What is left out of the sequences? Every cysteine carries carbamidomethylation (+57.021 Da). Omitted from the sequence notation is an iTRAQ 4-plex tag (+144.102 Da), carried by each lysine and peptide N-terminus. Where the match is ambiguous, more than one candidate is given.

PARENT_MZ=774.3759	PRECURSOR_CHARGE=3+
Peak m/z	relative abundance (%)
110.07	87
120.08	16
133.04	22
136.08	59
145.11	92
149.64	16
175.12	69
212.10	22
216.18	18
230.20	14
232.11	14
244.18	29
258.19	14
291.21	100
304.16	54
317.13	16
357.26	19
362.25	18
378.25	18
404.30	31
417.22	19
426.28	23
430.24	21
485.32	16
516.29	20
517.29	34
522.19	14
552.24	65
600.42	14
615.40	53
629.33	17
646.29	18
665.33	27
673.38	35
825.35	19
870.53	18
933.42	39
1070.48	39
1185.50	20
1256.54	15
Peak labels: 291.21 [y1], 404.30 [y2], 615.40 [y4], 552.24 [b3], 665.33 [b4], 825.35 [b5], 110.07 [imm(H)], 133.04 [imm(C(cam))], 136.08 [imm(Y)], 145.11 [tag ion]
Top hit: YEDICPSTHNMDVPNIK
Match confidence: very likely
Modifications: only the fixed ones
Elemental formula: C94[13C]6H157N25[15N]2O32S2
Monoisotopic mass: 2320.1071 Da
Precursor error: -0.5 ppm
Explained intensity: 44%
Precursor neutral mass: 2320.106 Da
Residues whose order the peaks leave open: Y1-D3, P6-V13, P14-N15

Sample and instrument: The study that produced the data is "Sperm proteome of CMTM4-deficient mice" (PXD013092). Biological source: Mus musculus. Recorded for this sample: material: sperm; itraq mix: Cmtm4 knockout and wild type. The sample was digested using trypsin. MS used: Q Exactive.